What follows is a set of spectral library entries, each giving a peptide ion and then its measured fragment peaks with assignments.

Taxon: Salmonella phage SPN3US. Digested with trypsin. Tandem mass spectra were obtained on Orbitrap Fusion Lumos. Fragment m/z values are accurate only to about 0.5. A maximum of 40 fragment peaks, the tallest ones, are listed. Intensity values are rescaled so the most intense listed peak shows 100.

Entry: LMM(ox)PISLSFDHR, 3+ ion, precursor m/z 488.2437
120.23	43	imm. F
157.25	24	?
169.25	54	?
175.27	27	y_1
183.27	42	?
185.24	18	?
198.21	27	?
201.27	13	?
211.30	16	?
217.26	51	a_2
245.26	32	b_2 or b_4^2
246.28	24	?
287.62	18	y_4^2
288.25	29	?
298.29	14	?
312.27	94	y_2
314.26	12	?
331.25	15	y_5^2
358.18	17	y_9^3
371.26	100	?
375.24	15	?
389.25	24	?
392.22	18	b_3
427.23	21	y_3
431.36	13	y_7^2
460.30	12	?
470.28	24	?
471.26	19	?
515.37	25	?
536.40	34	y_9^2
574.31	21	y_4
575.33	27	?
577.94	17	?
644.39	26	?
661.30	47	y_5
774.42	18	y_6
791.48	45	?
861.41	65	y_7
862.48	32	y_7 isotope
1071.59	16	y_9
Posterior probability: 98%

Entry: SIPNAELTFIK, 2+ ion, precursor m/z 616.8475
120.21	24	imm. F
129.22	52	y_1-H2O
130.16	14	?
143.20	11	?
147.13	26	y_1
165.11	14	?
173.13	64	a_2
175.22	14	?
197.33	15	?
201.11	19	b_2
212.12	27	?
245.23	12	?
246.19	20	?
263.21	48	?
273.18	13	?
275.14	11	?
283.18	14	?
291.16	63	?
300.25	11	?
315.26	20	?
345.23	11	?
349.80	12	?
404.29	18	?
409.39	18	?
414.24	13	?
508.36	31	y_4
516.91	100	y_9^2
621.37	17	y_5
698.42	88	?
750.48	12	y_6
757.39	13	?
818.48	21	?
821.51	29	y_7
827.55	11	?
829.48	46	?
878.44	12	?
935.54	35	y_8
942.54	22	?
991.56	26	?
1032.58	34	y_9
Posterior probability: 99%